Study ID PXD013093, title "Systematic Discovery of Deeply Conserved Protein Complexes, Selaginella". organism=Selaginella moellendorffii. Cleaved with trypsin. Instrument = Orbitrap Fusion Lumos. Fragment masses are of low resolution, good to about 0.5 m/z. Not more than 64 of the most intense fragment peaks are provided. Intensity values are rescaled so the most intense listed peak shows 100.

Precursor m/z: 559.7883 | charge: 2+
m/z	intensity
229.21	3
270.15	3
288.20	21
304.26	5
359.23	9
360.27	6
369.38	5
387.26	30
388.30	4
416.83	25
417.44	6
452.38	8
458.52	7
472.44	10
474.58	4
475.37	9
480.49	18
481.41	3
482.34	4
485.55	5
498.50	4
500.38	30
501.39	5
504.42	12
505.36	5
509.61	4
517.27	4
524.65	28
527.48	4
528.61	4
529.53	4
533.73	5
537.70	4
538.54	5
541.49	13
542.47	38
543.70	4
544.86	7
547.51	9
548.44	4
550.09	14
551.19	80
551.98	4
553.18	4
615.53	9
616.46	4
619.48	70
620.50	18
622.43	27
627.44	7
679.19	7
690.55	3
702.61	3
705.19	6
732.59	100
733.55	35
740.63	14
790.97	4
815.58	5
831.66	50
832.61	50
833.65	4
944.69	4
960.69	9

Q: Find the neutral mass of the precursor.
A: By the relation M = (m/z − 1.00728) × 2, M is 1117.562 Da.

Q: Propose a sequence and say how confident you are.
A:
1. TGEVIDSIER, secure

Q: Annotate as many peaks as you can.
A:
* 270.15 = b3-H2O
* 288.20 = b3
* 304.26 = y2
* 359.23 = a4
* 369.38 = b4-H2O
* 387.26 = b4
* 388.30 = b4 M+1
* 417.44 = y3
* 482.34 = b5-H2O
* 500.38 = b5
* 501.39 = b5 M+1
* 504.42 = y4
* 505.36 = y4 M+1
* 551.19 = p-H2O++
* 615.53 = b6
* 616.46 = b6 M+1
* 619.48 = y5
* 620.50 = y5 M+1
* 702.61 = b7
* 732.59 = y6
* 733.55 = y6 M+1
* 815.58 = b8
* 831.66 = y7
* 944.69 = b9
* 960.69 = y8

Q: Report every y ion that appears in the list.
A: y2, y3, y4, y5, y6, y7 and y8.